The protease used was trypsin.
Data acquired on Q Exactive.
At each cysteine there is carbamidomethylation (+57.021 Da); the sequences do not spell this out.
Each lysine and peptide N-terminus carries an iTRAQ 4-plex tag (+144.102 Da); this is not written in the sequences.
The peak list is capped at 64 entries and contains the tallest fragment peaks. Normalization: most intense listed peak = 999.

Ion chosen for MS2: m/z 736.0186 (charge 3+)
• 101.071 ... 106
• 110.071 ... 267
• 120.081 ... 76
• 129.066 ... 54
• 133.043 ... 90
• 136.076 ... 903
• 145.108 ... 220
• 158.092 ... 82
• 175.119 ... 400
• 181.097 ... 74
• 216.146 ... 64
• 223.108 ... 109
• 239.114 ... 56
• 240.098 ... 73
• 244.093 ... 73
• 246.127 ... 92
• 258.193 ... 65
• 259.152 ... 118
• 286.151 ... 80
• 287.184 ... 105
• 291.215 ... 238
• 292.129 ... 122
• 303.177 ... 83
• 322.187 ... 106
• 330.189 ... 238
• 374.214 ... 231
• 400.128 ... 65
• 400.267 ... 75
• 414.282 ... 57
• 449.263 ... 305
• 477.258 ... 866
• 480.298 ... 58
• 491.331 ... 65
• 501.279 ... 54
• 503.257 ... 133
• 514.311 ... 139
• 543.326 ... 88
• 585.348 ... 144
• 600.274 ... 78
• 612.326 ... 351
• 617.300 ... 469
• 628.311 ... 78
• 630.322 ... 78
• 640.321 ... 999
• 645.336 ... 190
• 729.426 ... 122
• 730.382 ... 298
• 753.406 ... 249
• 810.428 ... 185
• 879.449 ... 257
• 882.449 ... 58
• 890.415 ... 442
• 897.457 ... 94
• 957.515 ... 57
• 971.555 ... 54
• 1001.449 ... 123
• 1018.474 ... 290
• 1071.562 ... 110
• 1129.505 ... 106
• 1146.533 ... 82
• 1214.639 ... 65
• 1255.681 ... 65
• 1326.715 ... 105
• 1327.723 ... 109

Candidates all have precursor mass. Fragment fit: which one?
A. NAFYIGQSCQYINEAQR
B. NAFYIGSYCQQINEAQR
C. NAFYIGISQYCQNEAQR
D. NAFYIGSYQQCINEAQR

D, namely NAFYIGSYQQCINEAQR. Matches among the b and y ions: 12 for A, 14 for B, 11 for C and 16 for D.

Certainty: 0.99
Assigned peaks: imm Q 101.07, imm F 120.08, imm C(cam) 133.04, imm Y 136.08, tag ion 145.11, y1-NH3 158.09, y1 175.12, internal NE 244.09, b1 259.15, y2-NH3 286.15, internal YQ 292.13, y2 303.18, b2 330.19, y3 374.21, a3 449.26, b3 477.26, y4 503.26, y5-NH3 600.27, a4 612.33, y5 617.30, b4 640.32, y6 730.38, b5 753.41, b6 810.43, b7-H2O 879.45, y7 890.42, b7 897.46, y8-NH3 1001.45, y8 1018.47, y9-NH3 1129.51, y9 1146.53